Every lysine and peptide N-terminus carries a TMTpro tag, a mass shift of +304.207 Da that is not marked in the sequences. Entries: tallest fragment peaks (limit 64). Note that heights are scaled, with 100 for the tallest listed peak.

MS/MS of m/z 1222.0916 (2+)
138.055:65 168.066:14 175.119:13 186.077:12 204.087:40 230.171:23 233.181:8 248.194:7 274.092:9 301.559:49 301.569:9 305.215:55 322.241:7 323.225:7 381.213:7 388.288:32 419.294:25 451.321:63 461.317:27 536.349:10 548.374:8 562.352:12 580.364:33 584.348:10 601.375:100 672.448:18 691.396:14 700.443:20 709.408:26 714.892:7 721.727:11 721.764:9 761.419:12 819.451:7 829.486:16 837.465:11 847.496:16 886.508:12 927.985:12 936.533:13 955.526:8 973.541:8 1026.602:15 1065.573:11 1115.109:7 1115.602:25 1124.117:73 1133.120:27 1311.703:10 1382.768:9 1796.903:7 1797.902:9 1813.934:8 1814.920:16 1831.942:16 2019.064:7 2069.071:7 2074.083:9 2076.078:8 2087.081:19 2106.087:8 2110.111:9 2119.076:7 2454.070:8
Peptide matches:
- RGT[+79.9663]VEGS[+79.9663]VQEVQEEK (99%)
Modified residues: phosphorylation on T3 and phosphorylation on S7; Backbone bonds with an ion: 7 of 14; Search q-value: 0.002; Protein's organism: Mus musculus; Residues the ladder does not order: G2-Q9
Marked peaks: whole tag = 305.215, y1 = 451.321, b1 = 461.317, y2-18 = 562.352, y2 = 580.364, b3-98 = 601.375, y3-18 = 691.396, b4-98 = 700.443, y3 = 709.408, y4-18 = 819.451, b5-98 = 829.486, y4 = 837.465, b6-98 = 886.508, y5 = 936.533, y6 = 1065.573

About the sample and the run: Origin (species): Mus musculus. Sample conditions: material: brain. Enzyme used for proteolysis: trypsin. Instrument: Q Exactive HF; fragmentation: HCD.